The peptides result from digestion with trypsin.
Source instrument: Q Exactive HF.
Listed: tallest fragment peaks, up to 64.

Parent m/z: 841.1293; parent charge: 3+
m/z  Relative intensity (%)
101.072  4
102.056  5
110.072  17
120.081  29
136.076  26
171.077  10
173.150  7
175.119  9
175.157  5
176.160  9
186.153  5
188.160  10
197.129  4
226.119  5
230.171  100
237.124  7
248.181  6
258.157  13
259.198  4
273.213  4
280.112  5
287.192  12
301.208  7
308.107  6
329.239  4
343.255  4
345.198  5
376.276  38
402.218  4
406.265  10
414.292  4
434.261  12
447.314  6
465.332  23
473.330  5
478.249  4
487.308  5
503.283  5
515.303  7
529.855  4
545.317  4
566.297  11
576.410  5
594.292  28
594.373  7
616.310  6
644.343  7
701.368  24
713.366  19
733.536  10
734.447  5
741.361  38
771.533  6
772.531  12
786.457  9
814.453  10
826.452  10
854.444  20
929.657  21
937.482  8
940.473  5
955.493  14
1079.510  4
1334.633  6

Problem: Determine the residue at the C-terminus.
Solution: The residue is lysine (K).

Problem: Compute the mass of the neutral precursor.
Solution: Multiplying (m/z − 1.00728) by 3 gives a neutral mass of 2520.366 Da.

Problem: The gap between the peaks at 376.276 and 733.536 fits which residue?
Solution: The spacing of 357.260 matches lysine (K) with a TMT 6/10/11-plex tag, whose residue mass is 357.258.

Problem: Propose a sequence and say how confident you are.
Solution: [TMT6plex]-GFC[Carbamidomethyl]FITYTDEEPVK[TMT6plex]K[TMT6plex] (prob. 99%)

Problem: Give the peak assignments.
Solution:
102.056 → immonium E
120.081 → immonium F
136.076 → immonium Y
197.129 → internal PV
230.171 → whole tag
259.198 → a1
280.112 → internal FC[Carbamidomethyl]-28
287.192 → b1
308.107 → internal FC[Carbamidomethyl]
376.276 → y1
406.265 → a2
434.261 → b2
465.332 → y4(2+)
529.855 → y5(2+)
566.297 → a3
594.292 → b3
594.373 → y6(2+)
713.366 → a4
733.536 → y2
741.361 → b4
826.452 → a5
854.444 → b5
929.657 → y4
937.482 → b6-18
955.493 → b6
1334.633 → b9